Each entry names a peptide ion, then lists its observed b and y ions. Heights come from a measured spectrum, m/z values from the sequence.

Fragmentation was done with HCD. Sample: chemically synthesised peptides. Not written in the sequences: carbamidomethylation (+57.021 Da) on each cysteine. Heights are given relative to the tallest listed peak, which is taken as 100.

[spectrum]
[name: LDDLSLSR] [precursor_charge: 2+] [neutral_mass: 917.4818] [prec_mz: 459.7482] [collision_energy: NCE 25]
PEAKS
(175.119,3%) y1
(229.118,49%) b2
(231.637,1%) y4^2
(262.151,10%) y2
(288.179,1%) y5^2
(344.145,53%) b3
(345.693,1%) y6^2
(375.235,17%) y3
(403.206,1%) y7^2
(457.229,4%) b4
(462.267,89%) y4
(544.261,2%) b5
(575.351,31%) y5
(657.345,1%) b6
(690.378,100%) y6
(744.377,1%) b7
(805.405,63%) y7

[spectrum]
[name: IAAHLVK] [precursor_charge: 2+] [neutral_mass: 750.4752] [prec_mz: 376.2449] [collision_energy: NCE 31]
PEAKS
(147.113,57%) y1
(246.181,11%) y2
(393.224,7%) b4
(506.309,100%) b5
(605.377,66%) b6

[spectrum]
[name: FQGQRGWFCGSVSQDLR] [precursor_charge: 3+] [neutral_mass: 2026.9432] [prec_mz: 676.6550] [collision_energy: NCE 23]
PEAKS
(175.119,3%) y1
(276.134,24%) b2
(288.203,18%) y2
(309.664,1%) y5^2
(333.156,2%) b3
(359.198,1%) y6^2
(403.230,3%) y3
(430.712,6%) b7^2
(431.225,3%) y8^2
(504.246,8%) b8^2
(511.240,13%) y9^2
(531.289,6%) y4
(584.261,11%) b9^2
(584.774,10%) y10^2
(612.772,5%) b10^2
(617.315,2%) b5
(618.321,43%) y5
(656.288,10%) b11^2
(674.337,2%) b6
(677.814,1%) y11^2
(705.822,4%) b12^2
(706.325,2%) y12^2
(717.389,16%) y6
(749.338,2%) b13^2
(784.375,4%) y13^2
(804.421,10%) y7
(848.405,4%) y14^2
(860.416,9%) b7
(861.442,32%) y8
(870.881,6%) b15^2
(876.915,100%) y15^2
(927.423,1%) b16^2
(940.945,8%) y16^2
(1007.485,12%) b8
(1021.473,15%) y9
(1167.515,2%) b9
(1168.542,4%) y10
(1224.537,1%) b10
(1311.569,1%) b11
(1410.637,1%) b12
(1411.642,1%) y12

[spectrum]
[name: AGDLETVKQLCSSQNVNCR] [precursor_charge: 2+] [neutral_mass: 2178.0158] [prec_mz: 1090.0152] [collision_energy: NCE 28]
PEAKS
(175.119,10%) y1
(449.193,44%) y3
(587.267,16%) b6
(662.304,16%) y5
(686.336,15%) b7
(747.351,56%) y12^2
(790.362,17%) y6
(847.409,42%) y14^2
(942.489,44%) b9
(964.427,22%) y8
(968.472,100%) y16^2
(1054.497,16%) y18^2
(1055.573,20%) b10
(1124.457,65%) y9
(1237.541,84%) y10
(1365.600,67%) y11
(1493.695,67%) y12

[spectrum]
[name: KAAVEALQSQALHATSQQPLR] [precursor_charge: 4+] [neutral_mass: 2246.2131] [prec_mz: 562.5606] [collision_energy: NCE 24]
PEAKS
(175.119,3%) y1
(193.132,6%) y3^2
(200.139,1%) b2
(250.147,2%) b5^2
(257.161,1%) y4^2
(271.176,1%) b3
(285.666,7%) b6^2
(288.203,1%) y2
(321.190,2%) y5^2
(342.208,19%) b7^2
(364.706,1%) y6^2
(370.245,6%) b4
(385.256,49%) y3
(406.237,12%) b8^2
(449.753,6%) b9^2
(450.581,1%) y12^3
(450.749,1%) y8^2
(473.597,1%) b14^3
(479.592,4%) y13^3
(499.287,13%) b5
(507.279,3%) b15^3
(513.314,17%) y4
(513.783,2%) b10^2
(519.278,6%) y9^2
(522.278,11%) y14^3
(536.290,1%) b16^3
(549.301,6%) b11^2
(559.973,6%) y15^3
(570.325,100%) b6
(575.820,9%) y10^2
(578.976,2%) b17^3
(583.652,1%) y16^3
(605.843,1%) b12^2
(611.339,19%) y11^2
(621.662,2%) b18^3
(626.666,1%) y17^3
(641.373,3%) y5
(674.373,1%) b13^2
(675.368,16%) y12^2
(683.409,35%) b7
(709.891,6%) b14^2
(718.884,99%) y13^2
(728.405,4%) y6
(760.415,7%) b15^2
(782.913,50%) y14^2
(803.931,5%) b16^2
(811.467,7%) b8
(829.453,3%) y7
(839.455,3%) y15^2
(867.960,6%) b17^2
(874.974,1%) y16^2
(898.499,1%) b9
(900.490,3%) y8
(931.990,2%) b18^2
(1037.549,2%) y9
(1150.633,1%) y10